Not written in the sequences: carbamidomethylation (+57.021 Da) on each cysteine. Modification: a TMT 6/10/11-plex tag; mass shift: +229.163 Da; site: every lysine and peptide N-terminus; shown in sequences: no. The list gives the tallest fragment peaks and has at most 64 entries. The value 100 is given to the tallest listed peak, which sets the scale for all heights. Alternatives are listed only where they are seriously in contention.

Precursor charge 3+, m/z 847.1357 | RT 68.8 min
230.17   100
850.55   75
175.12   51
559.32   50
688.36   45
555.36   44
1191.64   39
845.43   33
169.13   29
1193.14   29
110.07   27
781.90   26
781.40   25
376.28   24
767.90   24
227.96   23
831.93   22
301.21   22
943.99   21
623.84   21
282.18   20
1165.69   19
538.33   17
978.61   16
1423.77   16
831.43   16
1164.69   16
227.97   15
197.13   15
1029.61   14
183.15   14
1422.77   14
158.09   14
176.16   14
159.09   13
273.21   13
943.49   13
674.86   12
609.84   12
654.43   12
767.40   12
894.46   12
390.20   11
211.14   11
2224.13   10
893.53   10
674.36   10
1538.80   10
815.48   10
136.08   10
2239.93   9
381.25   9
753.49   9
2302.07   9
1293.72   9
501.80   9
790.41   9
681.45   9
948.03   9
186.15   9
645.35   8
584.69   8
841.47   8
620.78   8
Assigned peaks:
  175.12 y1 +R
  555.36 y5
  654.43 y6 +V
  753.49 y7 +V
  850.55 y8 +P
  978.61 y9 +Q
  1164.69 y10 +W
  1422.77 y12 +EE
  948.03 y14^2 +KD
  301.21 b1 +A
  645.35 b4 +QSE
  501.80 b5^2 +K
  559.32 b6^2 +D
  623.84 b7^2 +E
  688.36 b8^2 +E
  781.40 b9^2 +W
  845.43 b10^2 +Q
  943.49 b12^2 +PV
  158.09 y1-NH3
  538.33 y5-NH3
  273.21 a1
  169.13 internal PV-CO
  183.15 internal PL-CO
  197.13 internal PV
  211.14 internal PL
  282.18 internal PLA
  381.25 internal VPLA
  159.09 Imm-W
  230.17 intact tag
  781.90 b9^2 iso1
  943.99 b12^2 iso1
  1165.69 y10 iso1
  1423.77 y12 iso1
Top candidate: AQSEKDEEWQPVVPLAVR (prob. 99%)
PTMs: only the fixed ones | Cleavages seen: 12 of 17 | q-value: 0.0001 | Taxon: Drosophila melanogaster

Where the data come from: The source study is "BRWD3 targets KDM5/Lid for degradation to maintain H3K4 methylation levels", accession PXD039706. The origin of the sample is Drosophila melanogaster. Experimental condition: material: embryos; time: 18-24 h after egg laying; extract: anti-HA immunoprecipitation; mixed conditions: BRWD3-HA IP and Oregon-R control IP, 3 replicates each. The protein sample was treated with trypsin for digestion. MS instrument: Orbitrap Fusion | fragmentation: HCD.